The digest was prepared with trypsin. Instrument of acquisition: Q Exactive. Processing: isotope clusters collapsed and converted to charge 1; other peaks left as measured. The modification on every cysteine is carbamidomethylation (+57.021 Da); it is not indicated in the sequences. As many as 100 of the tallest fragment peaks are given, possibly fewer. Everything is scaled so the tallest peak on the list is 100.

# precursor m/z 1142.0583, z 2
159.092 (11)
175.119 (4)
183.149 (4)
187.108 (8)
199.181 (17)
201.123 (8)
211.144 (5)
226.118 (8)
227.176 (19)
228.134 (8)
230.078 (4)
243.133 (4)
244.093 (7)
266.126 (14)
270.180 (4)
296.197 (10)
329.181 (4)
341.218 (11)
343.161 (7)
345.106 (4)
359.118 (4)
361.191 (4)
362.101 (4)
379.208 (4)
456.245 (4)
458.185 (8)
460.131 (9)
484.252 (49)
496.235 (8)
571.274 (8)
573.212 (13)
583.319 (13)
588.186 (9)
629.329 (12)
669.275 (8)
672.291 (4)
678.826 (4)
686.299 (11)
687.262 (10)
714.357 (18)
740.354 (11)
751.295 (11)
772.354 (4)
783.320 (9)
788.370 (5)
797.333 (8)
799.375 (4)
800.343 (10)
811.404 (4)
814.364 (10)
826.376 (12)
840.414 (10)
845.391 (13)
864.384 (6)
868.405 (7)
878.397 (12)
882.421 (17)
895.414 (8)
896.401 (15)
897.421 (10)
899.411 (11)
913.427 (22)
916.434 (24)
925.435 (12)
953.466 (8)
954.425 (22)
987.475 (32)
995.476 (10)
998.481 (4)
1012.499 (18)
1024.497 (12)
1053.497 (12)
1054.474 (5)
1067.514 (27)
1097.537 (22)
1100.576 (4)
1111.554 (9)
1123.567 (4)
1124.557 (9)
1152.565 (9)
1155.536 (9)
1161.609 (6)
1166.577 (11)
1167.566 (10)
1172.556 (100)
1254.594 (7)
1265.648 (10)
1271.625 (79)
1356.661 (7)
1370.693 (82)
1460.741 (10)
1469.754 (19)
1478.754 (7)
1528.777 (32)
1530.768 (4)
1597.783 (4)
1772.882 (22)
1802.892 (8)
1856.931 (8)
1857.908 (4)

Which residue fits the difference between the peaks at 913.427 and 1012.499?
The distance between the peaks is 99.072, which fits the residue mass of valine (V), 99.068.

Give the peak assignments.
{"1172.556": "y11", "1370.693": "y13", "1271.625": "y12", "484.252": "y4", "987.475": "y9", "916.434": "y8", "913.427": "b8", "1469.754": "y14", "227.176": "b2", "1012.499": "b9", "714.357": "y6", "199.181": "a2", "896.401": "b8-NH3", "266.126": "int(HQ)", "583.319": "y5", "899.411": "y8-NH3", "341.218": "b3", "686.299": "b6", "814.364": "b7", "995.476": "b9-NH3", "1155.536": "y11-NH3", "460.131": "int(NDDD)", "1111.554": "b10", "496.235": "int(MVHQ)", "669.275": "b6-NH3", "458.185": "int(LNDD)", "201.123": "y2-H2O", "895.414": "b8-H2O", "797.333": "b7-NH3", "228.134": "int(LN)", "571.274": "b5", "1254.594": "y12-NH3", "244.093": "int(DQ)", "343.161": "int(LND)", "456.245": "b4", "230.078": "int(ND)", "379.208": "int(HQL)", "359.118": "int(DDQ)", "329.181": "y3-H2O", "345.106": "int(NDD)"}

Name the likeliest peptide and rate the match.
{"LLNDDDQVVVGQAAMMVHQLS": 0.99}

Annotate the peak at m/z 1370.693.
The signal at m/z 1370.693 is annotated y13: the last 13 residues (VVGQAAMMVHQLS), charge 1+.

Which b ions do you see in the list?
b2, b3, b4, b5, b6, b7, b8, b9 and b10.

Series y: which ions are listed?
y4, y5, y6, y8, y9, y11, y12, y13 and y14.

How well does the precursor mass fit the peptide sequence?
Referenced to the computed m/z of 1142.0590, the error is -0.6 ppm.